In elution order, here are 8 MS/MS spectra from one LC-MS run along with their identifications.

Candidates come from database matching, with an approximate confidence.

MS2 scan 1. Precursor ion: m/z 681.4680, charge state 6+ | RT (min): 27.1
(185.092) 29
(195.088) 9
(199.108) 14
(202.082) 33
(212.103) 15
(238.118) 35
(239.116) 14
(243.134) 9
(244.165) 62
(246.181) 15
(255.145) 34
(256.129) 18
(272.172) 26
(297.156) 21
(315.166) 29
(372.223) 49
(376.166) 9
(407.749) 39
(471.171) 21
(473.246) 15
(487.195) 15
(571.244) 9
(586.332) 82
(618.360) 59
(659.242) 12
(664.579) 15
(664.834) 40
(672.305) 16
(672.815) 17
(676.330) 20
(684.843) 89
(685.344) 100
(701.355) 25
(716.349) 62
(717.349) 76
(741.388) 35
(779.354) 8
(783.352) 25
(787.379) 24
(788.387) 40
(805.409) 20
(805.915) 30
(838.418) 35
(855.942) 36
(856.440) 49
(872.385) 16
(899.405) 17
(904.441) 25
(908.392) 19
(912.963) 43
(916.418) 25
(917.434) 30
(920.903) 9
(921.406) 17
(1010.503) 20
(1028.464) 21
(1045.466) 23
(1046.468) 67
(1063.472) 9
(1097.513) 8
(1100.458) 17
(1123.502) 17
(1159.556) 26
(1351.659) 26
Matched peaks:
272.172	y2
473.246	y4
586.332	y5
701.355	y6
838.418	y7
684.843	y11++
741.388	y12++
805.409	y13++
855.942	y14++
912.963	y15++
185.092	b2
256.129	b3
255.145	y2-NH3
1351.659	y11-NH3
676.330	y11-NH3++
904.441	y15-NH3++
238.118	b3-H2O
297.156	internal ISN-H2O
315.166	internal ISN
487.195	internal PTC[Carbamidomethyl]Q
783.352	internal PNYRHD
685.344	y11++ iso1
805.915	y13++ iso1
856.440	y14++ iso1
Match: PSAPTC[Carbamidomethyl]QHGSYHQC[Carbamidomethyl]EC[Carbamidomethyl]YGHNTQLPNYRHDISNPR via the M+2 peak
How sure: strong
Calculated mass: 4080.7551 Da
Explained intensity: 46%
Source protein: Uncharacterized protein (LMXM_30_1680, E9B1W8)
Neutral mass: 4082.764 Da (M+2 peak)

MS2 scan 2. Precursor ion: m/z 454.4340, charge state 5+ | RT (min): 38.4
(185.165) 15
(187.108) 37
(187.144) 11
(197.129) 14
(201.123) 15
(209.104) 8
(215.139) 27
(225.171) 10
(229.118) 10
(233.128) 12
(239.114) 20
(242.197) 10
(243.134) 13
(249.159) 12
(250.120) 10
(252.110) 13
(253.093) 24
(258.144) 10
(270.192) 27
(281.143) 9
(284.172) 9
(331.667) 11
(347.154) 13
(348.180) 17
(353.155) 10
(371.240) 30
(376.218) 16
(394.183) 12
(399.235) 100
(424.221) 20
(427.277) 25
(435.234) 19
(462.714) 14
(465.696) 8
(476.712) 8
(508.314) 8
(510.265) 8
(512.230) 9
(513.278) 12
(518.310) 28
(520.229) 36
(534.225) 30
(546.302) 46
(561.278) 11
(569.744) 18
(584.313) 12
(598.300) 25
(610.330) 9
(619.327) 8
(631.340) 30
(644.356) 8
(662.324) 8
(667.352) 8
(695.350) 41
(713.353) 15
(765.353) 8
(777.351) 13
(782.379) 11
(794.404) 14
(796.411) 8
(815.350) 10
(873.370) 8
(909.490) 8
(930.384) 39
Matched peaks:
376.218	y3
513.278	y4
584.313	y5
713.353	y6
270.192	b2
399.235	b3
546.302	b4
258.144	y2-NH3
695.350	y6-H2O
348.180	y6-H2O++
242.197	a2
371.240	a3
518.310	a4
610.330	internal PLRDQ
Match: RLEFEN[Deamidated]GPLRDQVEAHTQK
How sure: strong
Calculated mass: 2267.1295 Da
Explained intensity: 34%
Source protein: Letm1 RBD domain-containing protein (LMXM_21_1555, E9AVE2)
Neutral mass: 2267.134 Da

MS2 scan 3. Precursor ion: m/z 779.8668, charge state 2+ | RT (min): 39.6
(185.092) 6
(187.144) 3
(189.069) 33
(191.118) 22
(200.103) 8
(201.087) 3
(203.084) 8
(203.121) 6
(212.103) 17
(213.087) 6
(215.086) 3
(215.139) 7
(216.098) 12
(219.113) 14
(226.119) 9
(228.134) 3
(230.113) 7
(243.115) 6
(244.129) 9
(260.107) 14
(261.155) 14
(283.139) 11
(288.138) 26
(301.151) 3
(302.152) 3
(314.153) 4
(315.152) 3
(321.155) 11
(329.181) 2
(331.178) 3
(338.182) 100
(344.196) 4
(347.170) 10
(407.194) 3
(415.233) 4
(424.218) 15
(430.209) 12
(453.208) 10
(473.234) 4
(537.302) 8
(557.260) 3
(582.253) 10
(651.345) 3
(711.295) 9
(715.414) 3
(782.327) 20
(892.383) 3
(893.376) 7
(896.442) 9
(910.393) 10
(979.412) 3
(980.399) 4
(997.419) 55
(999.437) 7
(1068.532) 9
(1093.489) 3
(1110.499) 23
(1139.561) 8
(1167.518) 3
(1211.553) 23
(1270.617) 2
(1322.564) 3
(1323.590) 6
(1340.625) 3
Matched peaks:
338.182	y2
453.208	y3
582.253	y4
711.295	y5
782.327	y6
910.393	y7
997.419	y8
1110.499	y9
1211.553	y10
219.113	b2
347.170	b3
321.155	y2-NH3
892.383	y7-H2O
893.376	y7-NH3
979.412	y8-H2O
980.399	y8-NH3
1093.489	y9-NH3
430.209	b4-H2O
191.118	a2
187.144	internal TL-CO
200.103	internal AQ
201.087	internal AE
212.103	internal QT-H2O
215.139	internal TL
216.098	internal SQ
230.113	internal QT
283.139	internal AQT-H2O
301.151	internal AQT
329.181	internal LSQ
Match: FAQTLSQAEEDYR via the M+1 peak
How sure: very strong
Calculated mass: 1556.7107 Da
Explained intensity: 63%
Source protein: Uncharacterized protein (LMXM_16_1550, E9AQW8)
Neutral mass: 1557.719 Da (M+1 peak)

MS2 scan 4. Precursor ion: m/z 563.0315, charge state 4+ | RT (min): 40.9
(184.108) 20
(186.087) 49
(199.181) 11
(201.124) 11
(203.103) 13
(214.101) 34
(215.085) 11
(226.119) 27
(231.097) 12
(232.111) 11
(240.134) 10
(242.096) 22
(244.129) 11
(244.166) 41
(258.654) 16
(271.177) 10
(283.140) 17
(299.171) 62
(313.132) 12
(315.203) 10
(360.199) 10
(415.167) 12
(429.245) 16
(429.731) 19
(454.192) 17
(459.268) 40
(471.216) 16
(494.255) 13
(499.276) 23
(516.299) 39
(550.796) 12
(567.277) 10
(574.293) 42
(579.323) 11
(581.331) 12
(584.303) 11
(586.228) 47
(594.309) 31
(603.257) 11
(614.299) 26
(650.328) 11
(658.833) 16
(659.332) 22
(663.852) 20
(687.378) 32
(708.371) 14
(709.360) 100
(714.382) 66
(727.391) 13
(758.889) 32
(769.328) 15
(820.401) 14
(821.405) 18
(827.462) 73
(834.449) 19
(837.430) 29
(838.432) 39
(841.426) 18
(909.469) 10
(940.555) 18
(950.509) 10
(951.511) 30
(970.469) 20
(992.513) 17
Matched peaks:
516.299	y4
258.654	y4++
429.731	y7++
494.255	y8++
550.796	y9++
594.309	y10++
658.833	y11++
709.360	y12++
758.889	y13++
499.276	y4-NH3
614.299	y5-NH3
727.391	y6-NH3
841.426	y7-NH3
970.469	y8-NH3
242.096	b2-H2O
313.132	b3-H2O
415.167	b4-NH3
586.228	b6-H2O
232.111	a2
659.332	y11++ iso1
Match: QMATGDKVTESLENLDNARR via the M+1 peak
How sure: strong
Calculated mass: 2247.0914 Da
Explained intensity: 34%
Source protein: Flagellar attachment zone protein 1 conserved domain-containing protein (LMXM_26_1960, E9AYH6)
Neutral mass: 2248.097 Da (M+1 peak)

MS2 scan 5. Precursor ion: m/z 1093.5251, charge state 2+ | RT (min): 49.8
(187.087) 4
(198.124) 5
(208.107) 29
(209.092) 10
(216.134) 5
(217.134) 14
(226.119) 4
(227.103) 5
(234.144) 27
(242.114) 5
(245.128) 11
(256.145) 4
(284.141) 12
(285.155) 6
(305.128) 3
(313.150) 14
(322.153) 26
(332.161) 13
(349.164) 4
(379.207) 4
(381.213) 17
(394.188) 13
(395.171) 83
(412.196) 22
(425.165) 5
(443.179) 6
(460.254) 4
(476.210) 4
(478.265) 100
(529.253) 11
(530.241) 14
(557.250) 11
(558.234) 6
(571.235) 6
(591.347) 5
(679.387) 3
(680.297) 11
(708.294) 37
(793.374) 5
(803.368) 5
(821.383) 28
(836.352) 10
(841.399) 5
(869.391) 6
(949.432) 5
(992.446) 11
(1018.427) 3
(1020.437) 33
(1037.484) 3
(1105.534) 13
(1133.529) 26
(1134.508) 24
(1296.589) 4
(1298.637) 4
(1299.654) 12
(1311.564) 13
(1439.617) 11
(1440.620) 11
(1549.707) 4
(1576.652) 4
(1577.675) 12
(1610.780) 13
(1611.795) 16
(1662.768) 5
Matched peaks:
234.144	y2
381.213	y3
478.265	y4
591.347	y5
1298.637	y11
1610.780	y15
226.119	b2
412.196	b3
216.134	y2-H2O
460.254	y4-H2O
208.107	b2-H2O
209.092	b2-NH3
394.188	b3-H2O
395.171	b3-NH3
557.250	b4-H2O
558.234	b4-NH3
869.391	b8-H2O
1311.564	b12-H2O
1439.617	b13-H2O
1577.675	b14-NH3
198.124	a2
217.134	internal PF-CO
227.103	internal PE
242.114	internal PSG
245.128	internal PF
256.145	internal PW-CO
284.141	internal PW
313.150	internal PSGA
332.161	internal PFS
379.207	internal QHI
443.179	internal PETD
571.235	internal PETDQ
708.294	internal PETDQH
1440.620	b13-H2O iso1
1611.795	y15 iso1
Match: QPWYPSGAPETDQHIPFSK via the M+1 peak
How sure: strong
Calculated mass: 2184.0276 Da
Explained intensity: 66%
Source protein: C2 domain-containing protein (LMXM_14_1440, E9APZ2)
Neutral mass: 2185.036 Da (M+1 peak)

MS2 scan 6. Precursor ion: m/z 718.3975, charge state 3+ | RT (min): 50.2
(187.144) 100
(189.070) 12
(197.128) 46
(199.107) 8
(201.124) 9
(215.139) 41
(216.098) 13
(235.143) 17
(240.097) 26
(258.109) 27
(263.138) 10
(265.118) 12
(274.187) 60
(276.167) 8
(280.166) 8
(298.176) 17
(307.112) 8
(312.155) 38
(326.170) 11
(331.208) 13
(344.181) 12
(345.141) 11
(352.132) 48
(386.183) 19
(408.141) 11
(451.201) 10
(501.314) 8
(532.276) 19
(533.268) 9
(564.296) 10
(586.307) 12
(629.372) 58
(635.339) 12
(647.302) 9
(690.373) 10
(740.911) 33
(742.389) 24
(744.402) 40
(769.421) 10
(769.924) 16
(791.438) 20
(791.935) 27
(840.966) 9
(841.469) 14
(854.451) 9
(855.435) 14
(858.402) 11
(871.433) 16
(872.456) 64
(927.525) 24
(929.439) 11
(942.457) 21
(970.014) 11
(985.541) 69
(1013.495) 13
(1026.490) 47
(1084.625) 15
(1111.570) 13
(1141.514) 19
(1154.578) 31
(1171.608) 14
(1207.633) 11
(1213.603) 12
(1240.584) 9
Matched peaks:
274.187	y2
532.276	y4
647.302	y5
1171.608	y10
586.307	y10++
740.911	y13++
791.438	y14++
840.966	y15++
215.139	b2
344.181	b3
769.421	b7
1154.578	y10-NH3
197.128	b2-H2O
326.170	b3-H2O
187.144	a2
280.166	internal VTP-H2O
298.176	internal VTP
791.935	y14++ iso1
841.469	y15++ iso1
Match: TLEQVTPVLPVTARDEEVR via the M+1 peak
How sure: strong
Calculated mass: 2151.1535 Da
Explained intensity: 36%
Source protein: Uncharacterized protein (LMXM_09_0760, E9AMS7)
Neutral mass: 2152.171 Da (M+1 peak)

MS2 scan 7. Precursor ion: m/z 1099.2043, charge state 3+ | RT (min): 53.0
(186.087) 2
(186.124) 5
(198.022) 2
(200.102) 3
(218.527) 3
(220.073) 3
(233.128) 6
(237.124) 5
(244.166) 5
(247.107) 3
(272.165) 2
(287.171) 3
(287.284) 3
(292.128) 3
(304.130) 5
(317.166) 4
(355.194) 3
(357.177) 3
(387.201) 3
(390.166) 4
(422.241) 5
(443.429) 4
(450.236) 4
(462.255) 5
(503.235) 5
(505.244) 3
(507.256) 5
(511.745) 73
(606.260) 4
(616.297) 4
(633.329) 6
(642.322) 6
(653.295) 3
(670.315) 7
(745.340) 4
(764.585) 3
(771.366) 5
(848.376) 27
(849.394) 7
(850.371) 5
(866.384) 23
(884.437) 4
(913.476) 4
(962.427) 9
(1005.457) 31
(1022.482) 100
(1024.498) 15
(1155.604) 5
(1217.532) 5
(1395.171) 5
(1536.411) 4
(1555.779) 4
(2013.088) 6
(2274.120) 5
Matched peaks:
462.255	y3
633.329	y5
317.166	y5++
1022.482	y8
511.745	y8++
186.124	b2
287.171	b3
450.236	b4
507.256	b5
670.315	b6
771.366	b7
1155.604	b11
616.297	y5-NH3
745.340	y6-NH3
1005.457	y8-NH3
503.235	y8-NH3++
653.295	b6-NH3
422.241	a4
642.322	a6
186.087	internal GQ
200.102	internal QA
292.128	internal QY
357.177	internal EVQ
390.166	internal PYE
Match: KGTYGYTGLTIGQAGEVQYVADPYEGNMRR via the M+1 peak
How sure: strong
Calculated mass: 3293.5775 Da
Explained intensity: 62%
Source protein: Cilia-and flagella-associated protein 96 (LMXM_09_0210, E9AMM0)
Neutral mass: 3294.591 Da (M+1 peak)

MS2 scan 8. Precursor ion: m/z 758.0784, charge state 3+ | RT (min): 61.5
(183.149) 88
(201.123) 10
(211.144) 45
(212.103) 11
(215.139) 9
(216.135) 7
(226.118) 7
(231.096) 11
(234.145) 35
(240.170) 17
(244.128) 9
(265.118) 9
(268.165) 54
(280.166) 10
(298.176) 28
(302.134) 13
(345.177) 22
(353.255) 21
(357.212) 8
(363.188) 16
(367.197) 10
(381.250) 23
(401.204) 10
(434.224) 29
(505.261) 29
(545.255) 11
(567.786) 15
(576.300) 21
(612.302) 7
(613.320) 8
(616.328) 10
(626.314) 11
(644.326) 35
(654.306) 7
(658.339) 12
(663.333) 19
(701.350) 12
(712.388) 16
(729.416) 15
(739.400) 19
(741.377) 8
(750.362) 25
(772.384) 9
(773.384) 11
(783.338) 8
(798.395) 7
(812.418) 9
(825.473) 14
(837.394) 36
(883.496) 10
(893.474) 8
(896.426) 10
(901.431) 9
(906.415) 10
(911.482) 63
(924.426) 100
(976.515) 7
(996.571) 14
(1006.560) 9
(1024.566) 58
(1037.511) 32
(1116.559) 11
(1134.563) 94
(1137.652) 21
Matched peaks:
234.145	y2
363.188	y3
434.224	y4
505.261	y5
576.300	y6
663.333	y7
750.362	y8
837.394	y9
924.426	y10
1037.511	y11
1134.563	y12
567.786	y12++
244.128	b2
345.177	b3
545.255	b5
644.326	b6
911.482	b9
1024.566	b10
1137.652	b11
906.415	y10-H2O
1116.559	y12-H2O
226.118	b2-H2O
626.314	b6-H2O
739.400	b7-H2O
893.474	b9-H2O
1006.560	b10-H2O
216.135	a2
616.328	a6
996.571	a10
183.149	internal LP-CO
201.123	internal LS
211.144	internal LP
231.096	internal TE
268.165	internal LPG
280.166	internal PLS-H2O
298.176	internal PLS
302.134	internal TEA
381.250	internal AVLP
401.204	internal TEAV
Match: DKTEAVLPGLLPLSSSSAAAESK via the M+1 peak
How sure: very strong
Calculated mass: 2270.2006 Da
Explained intensity: 80%
Source protein: Dynein heavy chain (LMXM_26_1020, E9AY81)
Neutral mass: 2271.213 Da (M+1 peak)

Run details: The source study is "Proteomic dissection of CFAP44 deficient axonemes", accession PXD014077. Sample source (organism): Leishmania mexicana MHOM/GT/2001/U1103. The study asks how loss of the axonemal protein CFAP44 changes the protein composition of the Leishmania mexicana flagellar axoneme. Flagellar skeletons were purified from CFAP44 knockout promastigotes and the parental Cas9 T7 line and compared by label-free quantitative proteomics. Promastigotes extracted with 1% octylglucoside, then 1M NaCl; flagellar skeletons purified by sucrose gradient centrifugation; FASP tryptic digestion; LC-MS/MS on Q Exactive; label-free quantitation (SINQ). Sample conditions: strain: MHOM/GT/2001/U1103 Cas9 T7; material: flagellar skeletons (axonemes) of promastigotes; genotype: parental (Cas9 T7); extract: detergent- and salt-insoluble flagellar skeleton fraction. enzyme=trypsin. Peptides were fragmented with HCD and the spectra were recorded on Q Exactive.